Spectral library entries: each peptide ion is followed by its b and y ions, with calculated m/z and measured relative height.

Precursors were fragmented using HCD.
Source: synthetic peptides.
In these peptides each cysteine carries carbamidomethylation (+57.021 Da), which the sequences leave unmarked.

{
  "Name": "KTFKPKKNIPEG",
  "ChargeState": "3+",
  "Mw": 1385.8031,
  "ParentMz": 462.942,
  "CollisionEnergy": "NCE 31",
  "ions": [[302.135, 1000, "y3"], [629.861, 670, "y11^2+"], [543.345, 450, "b9^2+"], [882.504, 176, "y8"], [579.338, 143, "y10^2+"], [505.803, 132, "y9^2+"], [441.756, 99, "y8^2+"], [205.082, 88, "y2"], [505.313, 88, "b4"], [591.872, 77, "b10^2+"], [486.803, 55, "b8^2+"], [656.393, 55, "b11^2+"], [377.218, 44, "b3"], [230.150, 33, "b2"], [415.219, 33, "y4"], [657.357, 33, "y6"], [429.782, 22, "b7^2+"], [730.461, 22, "b6"], [785.452, 22, "y7"], [602.366, 11, "b5"], [858.556, 11, "b7"]]
}

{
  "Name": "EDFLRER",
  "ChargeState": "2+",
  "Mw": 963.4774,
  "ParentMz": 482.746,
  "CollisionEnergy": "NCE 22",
  "ions": [[360.711, 1000, "y5^2+"], [418.225, 200, "y6^2+"], [175.119, 130, "y1"], [790.373, 130, "b6"], [245.077, 30, "b2"], [304.162, 30, "y2"], [661.330, 20, "b5"]]
}

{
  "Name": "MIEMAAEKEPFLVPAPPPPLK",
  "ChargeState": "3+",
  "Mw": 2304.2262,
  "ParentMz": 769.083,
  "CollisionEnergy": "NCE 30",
  "ions": [[648.408, 1000, "y6"], [816.498, 680, "y8"], [324.708, 420, "y6^2+"], [551.355, 220, "y5"], [408.753, 210, "y8^2+"], [454.302, 200, "y4"], [245.132, 160, "b2"], [374.174, 140, "b3"], [1033.469, 130, "b9"], [1277.590, 90, "b11"], [719.445, 70, "y7"], [1390.675, 70, "b12"], [565.765, 50, "b10^2+"], [915.566, 50, "y9"], [639.299, 40, "b11^2+"], [776.332, 40, "b7"], [1489.743, 40, "b13"], [357.250, 30, "y3"], [458.287, 30, "y9^2+"], [505.215, 30, "b4"], [576.252, 30, "b5"], [647.289, 30, "b6"], [904.427, 30, "b8"], [1272.771, 30, "y12"], [517.238, 20, "b9^2+"], [360.226, 10, "y7^2+"]]
}

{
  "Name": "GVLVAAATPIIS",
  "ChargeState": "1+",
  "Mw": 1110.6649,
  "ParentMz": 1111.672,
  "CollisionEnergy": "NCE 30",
  "ions": [[429.271, 1000, "y4"], [511.324, 990, "b6"], [270.181, 880, "b3"], [582.361, 790, "b7"], [683.409, 620, "b8"], [440.287, 580, "b5"], [530.318, 470, "y5"], [369.250, 360, "b4"], [219.134, 180, "y2"], [893.545, 110, "b10"], [157.097, 40, "b2"]]
}

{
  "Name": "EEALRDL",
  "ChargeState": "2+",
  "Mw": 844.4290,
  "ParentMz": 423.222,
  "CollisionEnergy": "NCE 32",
  "ions": [[587.351, 1000, "y5"], [403.230, 690, "y3"], [516.314, 520, "y4"], [716.394, 100, "y6"], [132.102, 40, "y1"], [247.129, 40, "y2"], [259.092, 40, "b2"], [294.179, 40, "y5^2+"]]
}

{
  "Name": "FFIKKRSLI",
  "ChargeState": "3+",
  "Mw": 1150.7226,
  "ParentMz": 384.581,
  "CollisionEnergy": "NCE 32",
  "ions": [[132.102, 1000, "y1"], [744.509, 430, "y6"], [454.279, 370, "b7^2+"], [616.414, 300, "y5"], [372.758, 190, "y6^2+"], [488.319, 190, "y4"], [907.551, 180, "b7"], [429.300, 170, "y7^2+"], [510.821, 160, "b8^2+"], [502.834, 150, "y8^2+"], [295.144, 110, "b2"], [332.218, 80, "y3"], [857.593, 60, "y7"], [245.186, 40, "y2"]]
}

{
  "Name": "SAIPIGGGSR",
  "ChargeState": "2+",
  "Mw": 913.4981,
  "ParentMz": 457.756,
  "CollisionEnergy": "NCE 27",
  "ions": [[643.352, 1000, "y7"], [322.180, 940, "y7^2+"], [433.215, 260, "y5"], [272.160, 90, "b3"], [378.722, 90, "y8^2+"], [159.076, 80, "b2"], [546.299, 80, "y6"], [376.194, 20, "y4"], [756.436, 20, "y8"]]
}

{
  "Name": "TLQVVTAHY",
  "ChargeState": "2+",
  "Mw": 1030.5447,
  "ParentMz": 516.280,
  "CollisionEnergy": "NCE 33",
  "ions": [[319.140, 1000, "y2"], [590.293, 790, "y5"], [491.225, 730, "y4"], [689.362, 730, "y6"], [817.420, 650, "y7"], [215.139, 570, "b2"], [390.177, 350, "y3"], [343.198, 330, "b3"], [409.214, 170, "y7^2+"], [295.650, 80, "y5^2+"], [442.266, 80, "b4"], [182.081, 70, "y1"], [930.504, 30, "y8"]]
}